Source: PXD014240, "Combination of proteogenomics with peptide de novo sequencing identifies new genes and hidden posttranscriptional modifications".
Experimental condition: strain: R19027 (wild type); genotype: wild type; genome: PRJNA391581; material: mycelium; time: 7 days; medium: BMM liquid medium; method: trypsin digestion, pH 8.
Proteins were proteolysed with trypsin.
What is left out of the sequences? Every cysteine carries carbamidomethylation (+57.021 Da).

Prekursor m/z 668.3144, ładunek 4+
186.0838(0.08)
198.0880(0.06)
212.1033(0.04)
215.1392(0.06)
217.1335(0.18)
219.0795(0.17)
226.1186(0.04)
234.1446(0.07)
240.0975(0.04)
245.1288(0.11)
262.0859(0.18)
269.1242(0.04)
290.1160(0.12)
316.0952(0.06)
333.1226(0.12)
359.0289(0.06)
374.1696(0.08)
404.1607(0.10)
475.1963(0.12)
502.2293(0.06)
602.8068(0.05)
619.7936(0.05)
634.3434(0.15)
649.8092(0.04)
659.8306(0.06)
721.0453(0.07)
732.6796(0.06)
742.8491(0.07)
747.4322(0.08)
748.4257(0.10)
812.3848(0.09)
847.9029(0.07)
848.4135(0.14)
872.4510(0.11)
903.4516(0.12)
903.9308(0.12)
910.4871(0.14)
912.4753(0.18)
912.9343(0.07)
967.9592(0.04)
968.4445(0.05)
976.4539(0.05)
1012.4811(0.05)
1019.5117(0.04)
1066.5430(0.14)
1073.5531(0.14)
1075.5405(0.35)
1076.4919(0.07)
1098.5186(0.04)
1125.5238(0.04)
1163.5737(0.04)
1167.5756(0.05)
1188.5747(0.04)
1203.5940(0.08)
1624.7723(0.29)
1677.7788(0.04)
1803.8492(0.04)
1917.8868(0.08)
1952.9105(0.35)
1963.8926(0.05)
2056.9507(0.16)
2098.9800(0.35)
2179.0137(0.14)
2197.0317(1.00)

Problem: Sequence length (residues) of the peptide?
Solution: It contains 23 residues.

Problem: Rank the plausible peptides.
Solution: NAM(+15.99)AAPFEQAYQEHYALREEASK, probability 99%

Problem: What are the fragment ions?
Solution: y2 (234.1446) | y9 (1066.5430) | y10 (1203.5940) | y13^2+ (812.3848) | y14^2+ (847.9029) | y17 (2098.9800) | y18^2+ (1098.5186) | y18^3+ (732.6796) | b2 (186.0838) | b3 (333.1226) | b4 (404.1607) | b5 (475.1963) | b17^2+ (976.4539) | y14-NH3 (1677.7788) | y16-NH3^2+ (967.9592) | y18-NH3 (2179.0137) | y19-NH3^2+ (1125.5238) | b3-CH4SO (269.1242) | b3-NH3 (316.0952) | int AM(+15.99)A (290.1160) | int PFE (374.1696) | int PFEQ (502.2293)

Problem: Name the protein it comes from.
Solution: Arp2/3 complex 34 kDa subunit (SMACR_00432, A0A8S8ZUI1), residues 118 to 140.

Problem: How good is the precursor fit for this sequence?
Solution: The computed m/z is 668.3118; the error is therefore +3.9 ppm.